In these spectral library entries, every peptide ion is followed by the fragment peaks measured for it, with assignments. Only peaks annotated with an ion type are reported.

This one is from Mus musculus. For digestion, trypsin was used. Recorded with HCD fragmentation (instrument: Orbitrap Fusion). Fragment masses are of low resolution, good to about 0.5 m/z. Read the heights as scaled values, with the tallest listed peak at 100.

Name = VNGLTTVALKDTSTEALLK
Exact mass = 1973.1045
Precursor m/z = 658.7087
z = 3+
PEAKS
796.15 <100> y15 2+
881.25 <96> y17 2+
938.29 <68> y18 2+
129.12 <42> y1-H2O
745.59 <37> y14 2+
214.16 <33> b2
977.55 <29> y9
1105.62 <24> y10
271.11 <23> b3
645.47 <22> y12 2+
852.69 <21> y16 2+
695.09 <21> y13 2+
147.14 <18> y1
260.15 <17> y2
373.25 <16> y3
136.10 <16> b3 2+
1289.77 <16> y12
1218.71 <15> y11
197.12 <14> b2-NH3
1106.62 <12> y10 isotope
356.21 <11> a4 or y3-NH3
1290.74 <11> y12 isotope
444.35 <10> y4
1219.68 <10> y11 isotope
468.27 <9> b5-NH3
573.27 <8> y5
586.42 <8> b6
1388.84 <7> y13
Conf.: 99%

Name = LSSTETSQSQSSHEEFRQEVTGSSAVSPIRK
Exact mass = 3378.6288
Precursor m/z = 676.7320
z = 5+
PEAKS
955.26 <100> y26 3+
600.46 <83> y5
921.57 <80> b9 or y25 3+
849.88 <71> y23 3+
998.21 <57> y27 3+
513.39 <50> y4
173.10 <42> a2
748.99 <37> y20 3+
601.44 <33> y5 isotope
201.18 <33> b2
300.85 <32> y5 2+
129.14 <29> y1-H2O
257.39 <24> y4 2+
881.74 <20> y16 2+
514.40 <18> y4 isotope
1031.85 <17> y28 3+
1102.71 <15> y11
1010.76 <13> y18 2+
147.13 <13> y1
270.13 <12> b3-H2O
500.36 <12> b5-H2O
350.29 <11> y6 2+
1166.36 <10> y21 2+
1103.70 <9> y11 isotope
1025.84 <9> b18 2+ or y28-H2O 3+
429.29 <8> y8 2+
Conf.: 99%

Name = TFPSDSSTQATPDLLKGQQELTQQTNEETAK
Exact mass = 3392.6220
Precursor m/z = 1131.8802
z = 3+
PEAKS
1049.39 <100> y29 3+
1136.33 <41> y20 2+
221.07 <25> a2
1186.86 <20> y21 2+
1336.94 <13> y24 2+
1149.57 <9> y10
1286.34 <8> y23 2+
917.16 <7> y16 2+
249.10 <7> b2
129.06 <7> y1-H2O
920.48 <6> y8
1262.68 <6> y11
792.43 <6> y7
448.26 <5> y4
1380.41 <5> y25 2+
774.37 <5> y7-H2O
1424.03 <5> y26 2+
973.78 <4> y17 2+
319.17 <4> y3
1391.76 <4> y12
691.39 <3> y6
793.40 <2> y7 isotope
147.06 <2> y1
Conf.: 99%

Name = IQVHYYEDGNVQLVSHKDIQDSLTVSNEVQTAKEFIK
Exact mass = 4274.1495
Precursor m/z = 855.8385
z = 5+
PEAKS
852.65 <100> precursor-H2O 5+
797.68 <98> y14 2+
986.87 <96> y26 3+
1219.54 <78> b10
610.46 <75> b10 2+
660.02 <67> b11 2+
873.40 <65> b15 2+ or y23 3+
964.58 <64> y8
1220.58 <64> b10 isotope
747.14 <61> y13 2+ or b19 3+
242.17 <58> b2
1063.73 <51> y9 or b18 2+
697.38 <45> y12 2+
897.66 <44> y16 2+
1019.82 <42> y27 3+
147.11 <40> y1
129.09 <36> y1-H2O
1105.59 <35> b9
1048.48 <30> b8
641.32 <30> b5
1071.79 <28> b28 3+
1318.62 <25> b11
1133.42 <24> y20 2+
478.39 <24> b4
1212.64 <22> y32 3+
341.27 <21> b3
536.31 <21> y4
553.45 <19> b9 2+
1306.71 <18> y11
260.16 <17> y2
1393.75 <17> y12
136.05 <17> imm Y
Conf.: 99%

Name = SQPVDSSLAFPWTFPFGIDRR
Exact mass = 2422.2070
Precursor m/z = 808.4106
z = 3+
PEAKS
1104.89 <100> y19 2+
1006.74 <60> y17 2+
905.69 <19> y15 2+
948.84 <19> y16 2+
216.10 <18> b2
737.04 <17> y19 3+
805.59 <17> y13 2+
1056.29 <16> y18 2+
861.98 <14> y14 2+
331.19 <13> y2
770.34 <11> y12 2+
696.48 <11> y11 2+
940.06 <9> y16-H2O 2+
158.98 <9> imm W
175.12 <7> y1
1129.62 <4> b11
556.44 <4> b11-H2O 2+
599.37 <4> y5-NH3
Conf.: 99%

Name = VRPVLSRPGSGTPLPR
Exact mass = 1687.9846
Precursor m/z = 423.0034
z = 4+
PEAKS
272.20 <100> y2
553.99 <91> b11 2+
482.32 <84> y4
129.06 <79> b2 2+
175.10 <62> y1
604.53 <47> b12 2+
385.31 <43> y3
525.47 <36> b10 2+
255.16 <31> y2-NH3
510.32 <29> y10-H2O 2+
452.24 <24> b4
610.36 <10> y12-H2O 2+
791.42 <7> b7-NH3
727.33 <6> y7
766.45 <6> y8-H2O
710.44 <5> y7-NH3
Conf.: 99%